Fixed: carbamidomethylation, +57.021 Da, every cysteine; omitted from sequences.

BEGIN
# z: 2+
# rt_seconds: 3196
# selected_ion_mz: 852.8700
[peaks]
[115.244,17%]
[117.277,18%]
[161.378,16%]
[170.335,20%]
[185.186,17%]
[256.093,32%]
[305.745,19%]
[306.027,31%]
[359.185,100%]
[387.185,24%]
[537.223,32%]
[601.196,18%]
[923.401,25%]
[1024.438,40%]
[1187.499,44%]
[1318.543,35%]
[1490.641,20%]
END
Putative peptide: GTDIMYTGTLDCW(+15.99)R (prob. 40%)
Precursor neutral mass: 1703.725 Da
Matched peaks: y9 = 1187.499, y8 = 1024.438, y10 = 1318.543, b3-H2O = 256.093, y3 = 537.223, y7 = 923.401, b4 = 387.185

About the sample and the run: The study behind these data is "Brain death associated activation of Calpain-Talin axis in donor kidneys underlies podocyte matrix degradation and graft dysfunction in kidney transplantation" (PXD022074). Organism(s): Homo sapiens. Sample conditions: run type: fraction series; material: kidney cortex biopsy, pooled; fraction: gel slice 17. enzyme=trypsin. The instrument used was Q Exactive HF.